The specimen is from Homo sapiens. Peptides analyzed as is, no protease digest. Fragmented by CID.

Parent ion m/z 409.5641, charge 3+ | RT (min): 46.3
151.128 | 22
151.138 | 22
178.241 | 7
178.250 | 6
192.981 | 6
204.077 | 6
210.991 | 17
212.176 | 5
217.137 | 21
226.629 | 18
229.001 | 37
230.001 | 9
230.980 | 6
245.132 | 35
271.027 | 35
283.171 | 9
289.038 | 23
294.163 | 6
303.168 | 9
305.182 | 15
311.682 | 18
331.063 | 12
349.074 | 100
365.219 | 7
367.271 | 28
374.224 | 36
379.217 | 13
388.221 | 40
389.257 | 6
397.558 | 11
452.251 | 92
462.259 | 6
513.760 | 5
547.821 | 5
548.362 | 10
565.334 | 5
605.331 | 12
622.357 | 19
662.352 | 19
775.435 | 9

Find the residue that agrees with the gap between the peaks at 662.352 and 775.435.
Taking the difference yields 113.083, in agreement with leucine or isoleucine (L/I), residue mass 113.084.

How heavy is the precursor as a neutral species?
1225.670 Da. Working: subtract the proton mass 1.00728 from the m/z, then multiply by 3.

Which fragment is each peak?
[(452.251, "y4"), (388.221, "b7++"), (662.352, "b6"), (622.357, "y6"), (226.629, "y4++"), (311.682, "y6++"), (305.182, "y3"), (379.217, "b7-H2O++"), (605.331, "b5"), (303.168, "b5++"), (775.435, "b7"), (283.171, "y5++"), (389.257, "b3"), (294.163, "b5-H2O++"), (565.334, "y5")]

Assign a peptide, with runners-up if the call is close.
KLFSEGLFSAK 99%

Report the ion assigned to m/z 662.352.
The signal at m/z 662.352 is annotated b6: the first 6 residues (KLFSEG), charge 1+.